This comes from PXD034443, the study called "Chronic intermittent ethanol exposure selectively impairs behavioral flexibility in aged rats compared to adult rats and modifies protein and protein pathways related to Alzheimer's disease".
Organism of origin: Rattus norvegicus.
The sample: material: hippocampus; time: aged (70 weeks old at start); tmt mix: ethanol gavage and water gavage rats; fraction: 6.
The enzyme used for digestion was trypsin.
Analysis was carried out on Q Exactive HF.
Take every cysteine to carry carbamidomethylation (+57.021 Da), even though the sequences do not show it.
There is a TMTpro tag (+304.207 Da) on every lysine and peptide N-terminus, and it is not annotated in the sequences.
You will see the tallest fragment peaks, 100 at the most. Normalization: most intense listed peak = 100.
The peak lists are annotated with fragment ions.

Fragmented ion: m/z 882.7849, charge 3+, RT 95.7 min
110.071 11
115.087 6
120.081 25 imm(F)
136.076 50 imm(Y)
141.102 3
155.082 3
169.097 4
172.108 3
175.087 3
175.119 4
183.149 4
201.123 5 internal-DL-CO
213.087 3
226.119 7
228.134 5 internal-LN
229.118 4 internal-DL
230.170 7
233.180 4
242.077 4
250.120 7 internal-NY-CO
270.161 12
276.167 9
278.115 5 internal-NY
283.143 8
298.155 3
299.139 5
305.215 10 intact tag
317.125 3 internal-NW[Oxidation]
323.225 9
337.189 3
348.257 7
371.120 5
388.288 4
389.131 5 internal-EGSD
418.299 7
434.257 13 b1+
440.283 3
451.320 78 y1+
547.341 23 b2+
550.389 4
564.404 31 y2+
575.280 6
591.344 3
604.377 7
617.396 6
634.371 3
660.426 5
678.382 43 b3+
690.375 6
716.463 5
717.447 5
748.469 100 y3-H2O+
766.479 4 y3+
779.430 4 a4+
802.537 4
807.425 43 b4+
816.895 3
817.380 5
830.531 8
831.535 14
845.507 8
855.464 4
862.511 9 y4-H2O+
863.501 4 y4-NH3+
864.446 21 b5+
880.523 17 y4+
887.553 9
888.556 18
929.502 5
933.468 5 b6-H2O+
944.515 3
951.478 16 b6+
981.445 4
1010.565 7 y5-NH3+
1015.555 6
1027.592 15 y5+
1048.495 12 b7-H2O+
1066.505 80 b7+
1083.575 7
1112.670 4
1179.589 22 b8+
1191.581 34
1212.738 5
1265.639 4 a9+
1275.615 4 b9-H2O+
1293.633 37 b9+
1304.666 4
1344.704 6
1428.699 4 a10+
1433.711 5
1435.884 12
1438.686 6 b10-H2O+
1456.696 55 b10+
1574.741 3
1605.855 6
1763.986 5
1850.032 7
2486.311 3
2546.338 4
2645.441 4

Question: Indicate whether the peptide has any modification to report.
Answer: Yes. The peptide carries the following: oxidation on W14.

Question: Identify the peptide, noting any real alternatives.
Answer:
- ELMEGSDLNYYFNW[Oxidation]IK	90%

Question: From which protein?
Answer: V-type proton ATPase subunit H (Atp6v1h, A0A8I5ZWI2), residues 154 to 169.